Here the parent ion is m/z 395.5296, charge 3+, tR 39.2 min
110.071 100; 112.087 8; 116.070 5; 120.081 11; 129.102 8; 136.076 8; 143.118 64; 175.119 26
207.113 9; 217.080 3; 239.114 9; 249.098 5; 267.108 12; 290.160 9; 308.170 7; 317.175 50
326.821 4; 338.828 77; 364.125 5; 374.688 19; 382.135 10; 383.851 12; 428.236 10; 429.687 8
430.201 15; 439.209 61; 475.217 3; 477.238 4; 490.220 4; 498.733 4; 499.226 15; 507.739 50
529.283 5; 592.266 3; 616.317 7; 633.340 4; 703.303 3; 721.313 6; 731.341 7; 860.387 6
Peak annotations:
* 175.12 = y1 +R
* 633.34 = y5
* 317.18 = y5^2+
* 374.69 = y6^2+ +D
* 439.21 = y7^2+ +E
* 507.74 = y8^2+ +H
* 338.83 = y8^3+
* 308.17 = b3 +GIH
* 428.24 = y3-17
* 529.28 = y4-17
* 616.32 = y5-17
* 731.34 = y6-17
* 860.39 = y7-17
* 430.20 = y7-18^2+
* 498.73 = y8-18^2+
* 499.23 = y8-17^2+
* 290.16 = b3-18
* 143.12 = a2
* 239.11 = int HE-28
* 249.10 = int HE-18
* 267.11 = int HE
* 364.13 = int HED-18
* 382.14 = int HED
* 110.07 = Imm-H
* 112.09 = Imm-R-17
Matches: {"GIHEDSTNRR": 0.99}
Mods: none
Monoisotopic mass: 1183.5694 Da
Mass error: -2.0 ppm
Matched intensity: 87%
Bonds covered: 5 of 9
Cleavage: one end was not made by the enzyme
Order not fixed by the main ion series: G1-I2, S6-R9

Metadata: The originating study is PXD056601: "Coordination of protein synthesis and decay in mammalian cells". The sample was sourced from Mus musculus. The peptides result from digestion with trypsin. Acquisition: HCD on Orbitrap Exploris 480.